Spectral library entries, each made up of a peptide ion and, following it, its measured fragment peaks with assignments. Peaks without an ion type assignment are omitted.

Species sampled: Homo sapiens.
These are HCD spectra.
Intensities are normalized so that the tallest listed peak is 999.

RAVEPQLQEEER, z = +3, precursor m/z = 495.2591
175.121	178	y1
226.121	213	internal PQ
242.153	45	internal QL
299.222	56	a3
304.165	180	y2
327.218	184	b3
336.655	35	y5-H2O++
415.198	30	y3-H2O
428.267	128	a4
433.210	148	y3
438.251	65	b4-H2O
456.262	999	b4
544.243	75	y4-H2O
553.317	120	b5
562.254	425	y4
653.381	127	a6
663.365	35	b6-H2O
664.353	33	b6-NH3
672.303	130	y5-H2O
673.289	251	y5-NH3
681.377	674	b6
690.314	554	y5
766.467	81	a7
777.438	30	b7-NH3
794.463	91	b7
803.399	430	y6
914.433	66	y7-NH3
Est. probability: 99%

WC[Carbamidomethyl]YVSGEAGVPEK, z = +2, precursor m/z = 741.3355
136.075	178	Imm-Y
147.112	55	y1
159.091	418	Imm-W
227.101	43	internal PE
319.120	125	a2
347.115	534	b2
355.195	40	y3-H2O
373.206	999	y3
472.272	38	y4
510.176	205	b3
529.293	45	y5
600.328	93	y6
609.243	90	b4
732.821	266	precursor-NH3++
786.395	224	y8
873.427	572	y9
972.491	247	y10
1010.392	38	b9
1109.461	147	b10
1135.557	559	y11
1295.582	49	y12
Est. probability: 99%